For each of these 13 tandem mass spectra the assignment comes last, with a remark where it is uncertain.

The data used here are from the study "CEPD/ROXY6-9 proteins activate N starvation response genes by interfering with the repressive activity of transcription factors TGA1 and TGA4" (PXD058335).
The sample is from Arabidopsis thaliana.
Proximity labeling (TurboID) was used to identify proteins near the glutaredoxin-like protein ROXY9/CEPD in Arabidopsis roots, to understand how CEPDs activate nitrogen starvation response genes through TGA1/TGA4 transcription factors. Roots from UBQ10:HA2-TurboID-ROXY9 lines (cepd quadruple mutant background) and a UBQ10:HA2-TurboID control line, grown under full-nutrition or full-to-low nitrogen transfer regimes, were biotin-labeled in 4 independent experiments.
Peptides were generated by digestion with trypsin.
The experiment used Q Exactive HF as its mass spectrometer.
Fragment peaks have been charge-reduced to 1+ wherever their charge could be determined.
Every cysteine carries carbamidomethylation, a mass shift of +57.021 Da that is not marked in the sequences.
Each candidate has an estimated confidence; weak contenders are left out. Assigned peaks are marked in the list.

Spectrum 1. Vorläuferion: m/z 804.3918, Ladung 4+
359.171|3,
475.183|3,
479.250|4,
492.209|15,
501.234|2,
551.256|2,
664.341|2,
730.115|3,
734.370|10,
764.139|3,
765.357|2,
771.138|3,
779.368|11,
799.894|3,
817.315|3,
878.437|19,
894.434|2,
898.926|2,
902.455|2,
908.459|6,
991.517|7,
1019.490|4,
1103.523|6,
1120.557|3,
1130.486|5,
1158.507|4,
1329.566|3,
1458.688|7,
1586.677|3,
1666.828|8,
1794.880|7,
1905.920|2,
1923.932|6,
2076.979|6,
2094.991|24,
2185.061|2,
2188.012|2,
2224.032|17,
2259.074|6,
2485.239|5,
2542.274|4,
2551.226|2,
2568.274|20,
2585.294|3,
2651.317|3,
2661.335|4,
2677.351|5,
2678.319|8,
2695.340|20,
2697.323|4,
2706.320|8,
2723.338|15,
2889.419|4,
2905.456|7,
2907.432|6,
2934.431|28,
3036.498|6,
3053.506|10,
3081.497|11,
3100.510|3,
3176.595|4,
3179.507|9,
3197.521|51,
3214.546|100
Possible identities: unassigned

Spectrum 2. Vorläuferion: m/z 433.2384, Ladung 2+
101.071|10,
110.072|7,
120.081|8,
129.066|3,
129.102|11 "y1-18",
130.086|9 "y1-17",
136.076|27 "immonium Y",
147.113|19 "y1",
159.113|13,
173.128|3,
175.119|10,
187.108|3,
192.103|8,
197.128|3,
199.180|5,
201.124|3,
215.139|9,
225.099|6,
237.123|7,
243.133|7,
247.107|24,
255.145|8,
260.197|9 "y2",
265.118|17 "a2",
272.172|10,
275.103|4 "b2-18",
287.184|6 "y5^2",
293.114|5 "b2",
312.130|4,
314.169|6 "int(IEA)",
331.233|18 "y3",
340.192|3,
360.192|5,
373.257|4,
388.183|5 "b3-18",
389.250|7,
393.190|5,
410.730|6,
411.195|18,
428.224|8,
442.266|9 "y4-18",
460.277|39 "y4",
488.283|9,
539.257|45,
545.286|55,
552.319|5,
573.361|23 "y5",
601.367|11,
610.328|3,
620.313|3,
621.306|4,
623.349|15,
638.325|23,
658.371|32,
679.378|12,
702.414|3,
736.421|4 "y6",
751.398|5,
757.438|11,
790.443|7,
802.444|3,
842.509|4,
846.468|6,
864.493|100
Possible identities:
#1 EYIEALK 98%
Monoisotopic mass: 864.4593 Da | Intensity explained: 27% | Bonds covered: 6 of 6

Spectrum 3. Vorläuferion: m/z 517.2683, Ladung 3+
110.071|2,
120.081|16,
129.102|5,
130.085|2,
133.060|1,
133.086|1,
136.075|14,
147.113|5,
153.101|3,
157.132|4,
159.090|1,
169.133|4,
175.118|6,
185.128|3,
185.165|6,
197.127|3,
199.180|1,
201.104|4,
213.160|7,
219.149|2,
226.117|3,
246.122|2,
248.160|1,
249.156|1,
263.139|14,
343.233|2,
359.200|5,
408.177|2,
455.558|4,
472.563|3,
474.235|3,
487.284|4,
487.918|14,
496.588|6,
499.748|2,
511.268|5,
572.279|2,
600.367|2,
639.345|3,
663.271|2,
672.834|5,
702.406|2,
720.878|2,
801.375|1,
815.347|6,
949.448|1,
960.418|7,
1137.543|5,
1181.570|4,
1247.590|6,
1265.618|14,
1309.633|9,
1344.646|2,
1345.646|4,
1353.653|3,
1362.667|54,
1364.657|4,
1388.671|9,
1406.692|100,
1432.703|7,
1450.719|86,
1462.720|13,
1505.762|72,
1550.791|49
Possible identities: none found

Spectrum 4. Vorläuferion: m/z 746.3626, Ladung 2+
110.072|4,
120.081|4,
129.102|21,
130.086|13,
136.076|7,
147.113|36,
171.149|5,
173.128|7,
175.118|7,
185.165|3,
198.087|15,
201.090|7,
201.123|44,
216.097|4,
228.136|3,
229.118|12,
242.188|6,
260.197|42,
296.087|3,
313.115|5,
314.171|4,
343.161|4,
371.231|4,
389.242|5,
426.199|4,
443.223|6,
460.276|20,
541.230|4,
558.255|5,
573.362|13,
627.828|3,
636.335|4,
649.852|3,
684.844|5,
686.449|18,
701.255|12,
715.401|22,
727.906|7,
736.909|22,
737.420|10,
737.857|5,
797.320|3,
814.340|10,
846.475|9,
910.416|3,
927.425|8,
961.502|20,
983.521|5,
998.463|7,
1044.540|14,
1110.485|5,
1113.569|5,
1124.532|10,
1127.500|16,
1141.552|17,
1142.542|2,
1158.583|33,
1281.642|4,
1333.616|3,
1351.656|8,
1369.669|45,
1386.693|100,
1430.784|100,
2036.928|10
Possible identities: unknown

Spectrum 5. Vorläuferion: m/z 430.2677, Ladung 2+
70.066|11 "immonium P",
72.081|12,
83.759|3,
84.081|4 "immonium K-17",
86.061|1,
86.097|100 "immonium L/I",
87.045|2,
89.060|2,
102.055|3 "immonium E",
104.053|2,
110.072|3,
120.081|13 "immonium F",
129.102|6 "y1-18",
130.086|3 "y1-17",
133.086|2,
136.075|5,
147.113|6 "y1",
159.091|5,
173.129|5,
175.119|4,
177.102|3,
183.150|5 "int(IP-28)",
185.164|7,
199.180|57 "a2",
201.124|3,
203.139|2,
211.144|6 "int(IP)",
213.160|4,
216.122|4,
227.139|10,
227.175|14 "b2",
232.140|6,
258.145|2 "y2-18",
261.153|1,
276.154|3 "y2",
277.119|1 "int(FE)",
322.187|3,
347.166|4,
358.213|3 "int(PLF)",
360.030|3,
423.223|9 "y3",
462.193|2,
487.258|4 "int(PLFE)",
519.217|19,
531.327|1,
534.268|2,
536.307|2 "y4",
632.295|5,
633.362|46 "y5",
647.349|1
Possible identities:
#1 IIPLFEK 85%
Monoisotopic mass: 858.5215 Da | Intensity explained: 70% | Bonds covered: 5 of 6

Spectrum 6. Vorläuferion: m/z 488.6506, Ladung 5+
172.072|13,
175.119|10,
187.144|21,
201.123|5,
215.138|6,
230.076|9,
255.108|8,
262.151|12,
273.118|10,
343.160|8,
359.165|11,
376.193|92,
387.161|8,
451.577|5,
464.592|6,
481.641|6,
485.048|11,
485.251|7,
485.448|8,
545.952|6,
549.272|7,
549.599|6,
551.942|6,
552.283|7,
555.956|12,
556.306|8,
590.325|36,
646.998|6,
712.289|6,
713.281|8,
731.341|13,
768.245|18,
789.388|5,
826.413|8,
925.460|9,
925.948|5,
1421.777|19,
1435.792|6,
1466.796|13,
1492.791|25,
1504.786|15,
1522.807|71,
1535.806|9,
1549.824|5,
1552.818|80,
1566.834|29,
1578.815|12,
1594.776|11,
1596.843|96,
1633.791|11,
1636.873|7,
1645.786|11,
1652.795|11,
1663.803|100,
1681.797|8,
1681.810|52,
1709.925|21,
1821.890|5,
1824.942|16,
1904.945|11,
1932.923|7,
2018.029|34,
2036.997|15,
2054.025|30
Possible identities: unidentified

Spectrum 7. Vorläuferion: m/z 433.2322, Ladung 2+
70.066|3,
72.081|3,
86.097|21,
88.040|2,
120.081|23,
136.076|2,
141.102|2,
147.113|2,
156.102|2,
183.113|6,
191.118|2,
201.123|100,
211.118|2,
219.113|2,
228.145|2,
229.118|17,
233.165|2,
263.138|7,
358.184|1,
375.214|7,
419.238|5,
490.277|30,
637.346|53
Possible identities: no reliable match

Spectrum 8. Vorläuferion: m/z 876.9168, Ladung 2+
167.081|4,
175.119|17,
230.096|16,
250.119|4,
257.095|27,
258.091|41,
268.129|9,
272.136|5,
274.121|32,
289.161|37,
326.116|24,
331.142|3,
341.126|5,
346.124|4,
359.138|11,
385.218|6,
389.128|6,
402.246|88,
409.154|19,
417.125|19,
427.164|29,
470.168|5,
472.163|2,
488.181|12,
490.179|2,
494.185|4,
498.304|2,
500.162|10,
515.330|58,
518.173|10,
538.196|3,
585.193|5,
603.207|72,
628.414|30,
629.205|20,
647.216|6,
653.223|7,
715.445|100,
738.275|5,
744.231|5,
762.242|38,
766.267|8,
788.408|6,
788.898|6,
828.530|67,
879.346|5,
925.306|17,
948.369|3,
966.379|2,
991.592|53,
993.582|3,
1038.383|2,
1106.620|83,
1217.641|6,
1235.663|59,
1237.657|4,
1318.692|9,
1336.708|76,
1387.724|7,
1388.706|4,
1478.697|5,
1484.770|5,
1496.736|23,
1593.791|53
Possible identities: no confident match

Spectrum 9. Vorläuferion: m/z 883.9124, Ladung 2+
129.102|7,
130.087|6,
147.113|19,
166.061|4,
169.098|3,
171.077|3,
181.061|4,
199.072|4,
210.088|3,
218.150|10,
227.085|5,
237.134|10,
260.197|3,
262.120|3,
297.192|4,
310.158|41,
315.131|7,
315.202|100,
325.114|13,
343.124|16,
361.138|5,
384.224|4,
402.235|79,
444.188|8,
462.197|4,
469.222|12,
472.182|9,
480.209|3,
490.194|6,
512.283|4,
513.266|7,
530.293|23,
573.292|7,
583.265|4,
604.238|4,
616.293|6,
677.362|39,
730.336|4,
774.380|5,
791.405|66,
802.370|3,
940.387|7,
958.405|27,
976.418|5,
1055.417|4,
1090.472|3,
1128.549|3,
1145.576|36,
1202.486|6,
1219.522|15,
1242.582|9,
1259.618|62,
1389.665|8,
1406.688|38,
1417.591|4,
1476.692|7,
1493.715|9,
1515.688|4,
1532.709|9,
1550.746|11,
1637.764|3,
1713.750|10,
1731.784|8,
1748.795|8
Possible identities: unknown

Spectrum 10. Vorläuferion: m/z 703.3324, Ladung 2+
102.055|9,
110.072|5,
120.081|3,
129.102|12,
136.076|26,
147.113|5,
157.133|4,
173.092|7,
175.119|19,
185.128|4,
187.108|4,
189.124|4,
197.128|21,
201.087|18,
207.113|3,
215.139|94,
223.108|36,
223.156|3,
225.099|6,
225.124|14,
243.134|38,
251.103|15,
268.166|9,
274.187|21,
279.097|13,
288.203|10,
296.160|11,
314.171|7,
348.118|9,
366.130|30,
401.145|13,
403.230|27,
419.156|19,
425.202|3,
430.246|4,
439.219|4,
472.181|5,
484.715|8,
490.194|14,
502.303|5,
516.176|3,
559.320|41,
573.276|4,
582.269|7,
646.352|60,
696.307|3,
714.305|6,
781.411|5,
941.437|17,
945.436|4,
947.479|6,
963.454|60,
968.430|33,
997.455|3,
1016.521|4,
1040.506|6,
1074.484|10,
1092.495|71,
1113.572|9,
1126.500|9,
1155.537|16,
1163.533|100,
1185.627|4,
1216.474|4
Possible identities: not identified

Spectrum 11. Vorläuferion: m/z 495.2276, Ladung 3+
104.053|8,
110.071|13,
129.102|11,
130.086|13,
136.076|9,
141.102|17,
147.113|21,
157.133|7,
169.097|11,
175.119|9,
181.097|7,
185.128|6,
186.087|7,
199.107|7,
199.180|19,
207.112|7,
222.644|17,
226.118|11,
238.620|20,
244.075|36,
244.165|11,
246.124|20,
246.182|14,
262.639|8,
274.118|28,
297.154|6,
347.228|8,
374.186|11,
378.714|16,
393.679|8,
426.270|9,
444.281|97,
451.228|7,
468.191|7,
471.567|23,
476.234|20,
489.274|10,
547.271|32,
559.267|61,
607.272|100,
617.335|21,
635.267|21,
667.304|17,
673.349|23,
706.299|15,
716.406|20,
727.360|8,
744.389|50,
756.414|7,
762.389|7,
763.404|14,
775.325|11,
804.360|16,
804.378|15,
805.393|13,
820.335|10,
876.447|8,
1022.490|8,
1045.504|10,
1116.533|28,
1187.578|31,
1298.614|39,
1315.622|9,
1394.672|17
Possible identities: no reliable match

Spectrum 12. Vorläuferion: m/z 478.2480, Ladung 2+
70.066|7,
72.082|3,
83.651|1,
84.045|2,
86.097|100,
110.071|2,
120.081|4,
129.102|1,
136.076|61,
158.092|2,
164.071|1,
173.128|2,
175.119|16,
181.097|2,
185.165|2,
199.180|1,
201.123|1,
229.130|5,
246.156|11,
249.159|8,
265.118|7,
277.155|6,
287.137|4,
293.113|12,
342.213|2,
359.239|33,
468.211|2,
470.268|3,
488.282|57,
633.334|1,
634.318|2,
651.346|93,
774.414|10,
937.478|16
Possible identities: no reliable match

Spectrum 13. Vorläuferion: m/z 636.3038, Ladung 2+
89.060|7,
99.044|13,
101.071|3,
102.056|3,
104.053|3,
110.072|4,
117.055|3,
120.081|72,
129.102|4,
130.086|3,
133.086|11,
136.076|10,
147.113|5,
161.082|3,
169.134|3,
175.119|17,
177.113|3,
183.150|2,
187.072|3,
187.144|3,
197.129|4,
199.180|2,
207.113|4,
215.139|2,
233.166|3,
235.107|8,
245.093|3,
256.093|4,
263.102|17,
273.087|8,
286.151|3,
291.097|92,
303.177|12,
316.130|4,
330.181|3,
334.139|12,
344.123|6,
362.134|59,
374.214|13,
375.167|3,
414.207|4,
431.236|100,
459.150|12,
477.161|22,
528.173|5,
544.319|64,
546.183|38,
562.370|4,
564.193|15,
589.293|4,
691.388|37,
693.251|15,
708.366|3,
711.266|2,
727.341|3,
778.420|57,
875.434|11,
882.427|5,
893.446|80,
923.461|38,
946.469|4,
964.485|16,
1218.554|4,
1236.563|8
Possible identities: no confident match